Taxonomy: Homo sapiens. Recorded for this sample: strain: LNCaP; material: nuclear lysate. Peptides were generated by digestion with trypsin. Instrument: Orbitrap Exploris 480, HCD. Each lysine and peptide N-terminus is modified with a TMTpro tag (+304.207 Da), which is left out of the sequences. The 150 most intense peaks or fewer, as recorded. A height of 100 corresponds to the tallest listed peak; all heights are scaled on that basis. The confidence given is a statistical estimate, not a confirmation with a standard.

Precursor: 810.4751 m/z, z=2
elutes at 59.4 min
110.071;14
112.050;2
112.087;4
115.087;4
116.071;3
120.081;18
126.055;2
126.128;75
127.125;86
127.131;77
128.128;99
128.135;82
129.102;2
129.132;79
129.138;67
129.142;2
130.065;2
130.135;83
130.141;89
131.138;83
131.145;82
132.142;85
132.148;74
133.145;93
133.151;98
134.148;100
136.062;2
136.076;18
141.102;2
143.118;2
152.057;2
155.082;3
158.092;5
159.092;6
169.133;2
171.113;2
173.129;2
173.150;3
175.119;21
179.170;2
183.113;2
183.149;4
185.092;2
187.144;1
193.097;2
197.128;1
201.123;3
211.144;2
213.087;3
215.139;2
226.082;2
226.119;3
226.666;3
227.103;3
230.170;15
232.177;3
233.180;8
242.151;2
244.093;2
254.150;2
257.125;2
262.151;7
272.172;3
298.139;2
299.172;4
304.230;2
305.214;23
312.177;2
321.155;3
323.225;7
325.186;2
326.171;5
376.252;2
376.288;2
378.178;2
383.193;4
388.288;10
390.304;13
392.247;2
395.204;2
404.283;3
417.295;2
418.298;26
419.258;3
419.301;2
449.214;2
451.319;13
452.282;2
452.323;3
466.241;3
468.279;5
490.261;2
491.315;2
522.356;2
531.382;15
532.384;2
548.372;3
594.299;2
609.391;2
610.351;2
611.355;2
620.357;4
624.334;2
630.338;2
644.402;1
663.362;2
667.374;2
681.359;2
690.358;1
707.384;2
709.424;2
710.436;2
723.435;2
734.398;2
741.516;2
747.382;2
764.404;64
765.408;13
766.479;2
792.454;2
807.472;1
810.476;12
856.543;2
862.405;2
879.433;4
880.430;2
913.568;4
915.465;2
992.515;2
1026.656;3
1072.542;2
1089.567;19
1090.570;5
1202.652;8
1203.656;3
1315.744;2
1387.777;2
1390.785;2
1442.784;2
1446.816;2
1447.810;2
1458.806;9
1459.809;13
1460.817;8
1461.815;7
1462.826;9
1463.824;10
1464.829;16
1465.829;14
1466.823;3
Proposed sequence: ILPLDGLQAGYR (very high, 99%)
PTMs: only the fixed ones
Theoretical neutral mass: 1618.9367 Da
Precursor mass error: -0.7 ppm
Backbone bonds with an ion: 10 of 11
Residues whose order the peaks leave open: G10-Y11
Fragment annotation:
- 112.087: R-NH3 immonium
- 126.128: tag reporter
- 127.125: tag reporter
- 127.131: tag reporter
- 128.128: tag reporter
- 128.135: tag reporter
- 129.132: tag reporter
- 129.138: tag reporter
- 129.142: tag reporter
- 130.135: tag reporter
- 130.141: tag reporter
- 131.138: tag reporter
- 131.145: tag reporter
- 132.142: tag reporter
- 132.148: tag reporter
- 133.145: tag reporter
- 133.151: tag reporter
- 134.148: tag reporter
- 136.076: Y immonium
- 143.118: int GL-CO
- 158.092: y1-NH3
- 171.113: int GL
- 175.119: y1
- 183.149: int LP-CO
- 211.144: int LP
- 242.151: int LQ
- 257.125: int QAG
- 299.172: int GLQ
- 305.214: cleaved tag
- 321.155: y2-NH3
- 326.171: int PLD
- 378.178: y3-NH3
- 383.193: int PLDG
- 390.304: a1
- 395.204: y3
- 418.298: b1
- 419.301: b1 iso1
- 449.214: y4-NH3
- 466.241: y4
- 531.382: b2
- 532.384: b2 iso1
- 594.299: y5
- 624.334: int PLDGLQ
- 690.358: y6-NH3
- 707.384: y6
- 741.516: b4
- 747.382: y7-NH3
- 764.404: y7
- 765.408: y7 iso1
- 810.476: p 2+
- 856.543: b5
- 862.405: y8-NH3
- 879.433: y8
- 880.430: y8 iso1
- 913.568: b6
- 992.515: y9
- 1026.656: b7
- 1072.542: y10-NH3
- 1089.567: y10
- 1090.570: y10 iso1
- 1202.652: y11
- 1203.656: y11 iso1